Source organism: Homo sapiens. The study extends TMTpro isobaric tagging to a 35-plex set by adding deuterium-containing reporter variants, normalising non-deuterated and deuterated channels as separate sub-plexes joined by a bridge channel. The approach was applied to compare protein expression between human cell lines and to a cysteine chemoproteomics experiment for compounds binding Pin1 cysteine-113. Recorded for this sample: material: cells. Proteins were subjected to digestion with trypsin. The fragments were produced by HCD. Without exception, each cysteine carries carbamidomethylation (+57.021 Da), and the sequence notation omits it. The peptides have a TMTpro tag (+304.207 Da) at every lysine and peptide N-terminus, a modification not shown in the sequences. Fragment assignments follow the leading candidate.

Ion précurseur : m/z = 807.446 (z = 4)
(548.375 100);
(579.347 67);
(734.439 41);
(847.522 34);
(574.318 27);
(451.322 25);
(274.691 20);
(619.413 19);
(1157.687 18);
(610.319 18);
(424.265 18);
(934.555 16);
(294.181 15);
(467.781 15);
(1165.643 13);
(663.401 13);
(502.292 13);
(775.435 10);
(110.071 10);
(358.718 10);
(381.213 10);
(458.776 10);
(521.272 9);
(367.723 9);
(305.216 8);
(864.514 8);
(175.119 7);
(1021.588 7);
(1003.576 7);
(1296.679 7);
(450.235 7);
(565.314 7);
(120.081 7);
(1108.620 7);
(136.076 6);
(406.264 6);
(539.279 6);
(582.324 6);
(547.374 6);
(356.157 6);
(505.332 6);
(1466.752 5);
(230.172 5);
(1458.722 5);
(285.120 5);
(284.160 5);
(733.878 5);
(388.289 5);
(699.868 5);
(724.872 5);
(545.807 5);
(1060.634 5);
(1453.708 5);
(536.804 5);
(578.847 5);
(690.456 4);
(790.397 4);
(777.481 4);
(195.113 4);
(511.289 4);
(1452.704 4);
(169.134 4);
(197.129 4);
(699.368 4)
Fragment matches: 169.134 [int VP-CO]; 195.113 [int PP]; 197.129 [int VP]; 274.691 [y2^2]; 284.160 [int SVP]; 294.181 [int VPP]; 305.216 [cleaved tag]; 381.213 [int SVPP]; 406.264 [b1]; 451.322 [y1]; 505.332 [b2]; 548.375 [y2]; 579.347 [y9^2]; 619.413 [y3]; 663.401 [b4]; 690.456 [y4]; 734.439 [b5]; 777.481 [y5]; 847.522 [b6]; 864.514 [y6]; 934.555 [b7]; 1003.576 [b8-H2O]; 1021.588 [b8]; 1060.634 [y8]; 1108.620 [b9]; 1157.687 [y9]; 1165.643 [b10]; 1296.679 [b11]; 1466.752 [b13-H2O]
Suggested sequence: TVGTALSSSGMTSIATNSVPPVSSAAPK
P(correct): 99%
Modifications: only the fixed ones
Elemental formula: C126[13C]14H238N32[15N]4O47S
Calculated monoisotopic mass: 3225.7412 Da
Share of listed intensity explained: 64%
Bonds covered: 18 of 27
Protein match: YTH domain-containing family protein 3 (YTHDF3, Q7Z739)
Protein positions: 207-234
Taxon: Homo sapiens
Neutral mass: 3225.755 Da
Order taken from the database: G3-T4, T12-V19, P21-V22